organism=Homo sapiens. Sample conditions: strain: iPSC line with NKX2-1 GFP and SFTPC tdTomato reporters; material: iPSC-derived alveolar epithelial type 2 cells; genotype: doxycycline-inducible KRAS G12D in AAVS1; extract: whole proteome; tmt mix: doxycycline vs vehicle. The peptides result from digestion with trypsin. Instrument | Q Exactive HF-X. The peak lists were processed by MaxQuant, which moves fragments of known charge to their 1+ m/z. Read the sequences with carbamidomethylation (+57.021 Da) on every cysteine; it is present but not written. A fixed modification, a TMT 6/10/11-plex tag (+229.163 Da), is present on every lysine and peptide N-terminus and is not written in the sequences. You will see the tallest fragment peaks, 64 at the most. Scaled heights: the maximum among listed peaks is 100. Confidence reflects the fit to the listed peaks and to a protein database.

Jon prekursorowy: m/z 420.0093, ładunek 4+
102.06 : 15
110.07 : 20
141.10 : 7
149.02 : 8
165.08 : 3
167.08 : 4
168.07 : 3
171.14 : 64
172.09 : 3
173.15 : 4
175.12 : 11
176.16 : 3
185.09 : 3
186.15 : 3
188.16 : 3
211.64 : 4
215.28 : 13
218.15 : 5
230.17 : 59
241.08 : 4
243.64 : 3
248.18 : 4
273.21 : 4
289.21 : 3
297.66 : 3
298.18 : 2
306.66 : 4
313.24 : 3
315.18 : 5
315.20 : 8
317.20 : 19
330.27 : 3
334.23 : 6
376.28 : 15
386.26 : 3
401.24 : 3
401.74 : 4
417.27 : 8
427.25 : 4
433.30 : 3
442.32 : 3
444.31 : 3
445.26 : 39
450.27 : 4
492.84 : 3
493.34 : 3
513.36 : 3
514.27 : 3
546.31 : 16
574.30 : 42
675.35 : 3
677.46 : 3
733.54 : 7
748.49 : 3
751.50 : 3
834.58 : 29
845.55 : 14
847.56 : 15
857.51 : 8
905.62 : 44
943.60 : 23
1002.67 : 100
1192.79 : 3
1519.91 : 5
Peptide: SQETPATKK
Estimated probability: 99%
Modifications: only the fixed ones
Molecular formula: C65[13C]12H132N15[15N]3O22
Matched intensity: 57%
Cleavages seen: 8 of 8
Measured neutral mass: 1676.008 Da
Ions assigned:
102.06 : 15 (Imm-E)
110.07 : 20 (?)
141.10 : 7 (?)
149.02 : 8 (?)
165.08 : 3 (?)
167.08 : 4 (?)
168.07 : 3 (?)
171.14 : 64 (?)
172.09 : 3 (?)
173.15 : 4 (?)
175.12 : 11 (?)
176.16 : 3 (?)
185.09 : 3 (?)
186.15 : 3 (?)
188.16 : 3 (?)
211.64 : 4 (?)
215.28 : 13 (?)
218.15 : 5 (?)
230.17 : 59 (whole tag)
241.08 : 4 (?)
243.64 : 3 (?)
248.18 : 4 (?)
273.21 : 4 (?)
289.21 : 3 (a1)
297.66 : 3 (?)
298.18 : 2 (?)
306.66 : 4 (?)
313.24 : 3 (?)
315.18 : 5 (?)
315.20 : 8 (?)
317.20 : 19 (b1)
330.27 : 3 (?)
334.23 : 6 (?)
376.28 : 15 (y1)
386.26 : 3 (?)
401.24 : 3 (?)
401.74 : 4 (?)
417.27 : 8 (a2)
427.25 : 4 (b2-H2O)
433.30 : 3 (?)
442.32 : 3 (?)
444.31 : 3 (y4-H2O^2)
445.26 : 39 (b2)
450.27 : 4 (?)
492.84 : 3 (y5-H2O^2)
493.34 : 3 (y5-H2O^2 M+1)
513.36 : 3 (?)
514.27 : 3 (?)
546.31 : 16 (a3)
574.30 : 42 (b3)
675.35 : 3 (b4)
677.46 : 3 (?)
733.54 : 7 (y2)
748.49 : 3 (?)
751.50 : 3 (?)
834.58 : 29 (y3)
845.55 : 14 (?)
847.56 : 15 (?)
857.51 : 8 (?)
905.62 : 44 (y4)
943.60 : 23 (?)
1002.67 : 100 (y5)
1192.79 : 3 (?)
1519.91 : 5 (?)